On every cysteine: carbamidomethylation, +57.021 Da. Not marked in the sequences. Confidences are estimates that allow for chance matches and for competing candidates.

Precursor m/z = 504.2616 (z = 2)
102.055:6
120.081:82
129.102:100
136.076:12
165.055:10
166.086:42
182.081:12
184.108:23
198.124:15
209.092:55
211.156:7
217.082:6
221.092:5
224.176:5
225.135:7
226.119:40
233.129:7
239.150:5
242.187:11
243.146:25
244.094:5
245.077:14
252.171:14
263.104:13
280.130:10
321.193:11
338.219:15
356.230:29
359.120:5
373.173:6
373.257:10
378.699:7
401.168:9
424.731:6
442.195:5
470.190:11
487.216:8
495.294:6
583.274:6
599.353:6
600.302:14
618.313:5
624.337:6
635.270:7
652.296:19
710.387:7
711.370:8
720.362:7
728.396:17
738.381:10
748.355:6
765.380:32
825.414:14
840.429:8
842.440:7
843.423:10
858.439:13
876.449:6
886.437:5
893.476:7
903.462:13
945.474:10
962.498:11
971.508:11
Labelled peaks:
E immonium	102.055
F immonium	120.081
y1	166.086
internal DE-CO	217.082
b2-H2O	225.135
b2-NH3	226.119
internal KL	242.187
b2	243.146
internal EN	244.094
internal DE	245.077
y2-NH3	263.104
y2	280.130
b3-H2O	338.219
b3	356.230
internal DEN	359.120
internal KDE	373.173
internal KDEN	487.216
b5	599.353
y5-NH3	635.270
y5	652.296
b6-H2O	710.387
b6-NH3	711.370
b6	728.396
y6-NH3	748.355
y6	765.380
b7-NH3	825.414
b7	842.440
y7-NH3	876.449
y7	893.476
ID: NKLKDENF, probability 99%
Mods: none
Precursor error: +0.3 ppm
Intensity explained: 50%
From protein: Putative UDP-glucuronosyltransferase ugt-47 (ugt-47, Q21706)
Protein positions: 133-140
Species: Caenorhabditis elegans
Observed mass: 1006.509 Da
Residues the ladder does not order: K4-D5

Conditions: Sample source (organism): Caenorhabditis elegans. Sample conditions: strain: syp-4::ha(ie29); gfp::cosa-1(meIs8); genotype: HA-tagged SYP-4, GFP-tagged COSA-1; material: meiotic nuclei from germline; time: young adult (48 hours after L1); medium: peptone-enriched nematode growth medium with E. coli OP50; treatment: bait: anti-HA antibody (SYP-4::HA); extract: anti-HA immunoprecipitation, in-gel digestion. The protein sample was treated with chymotrypsin for digestion.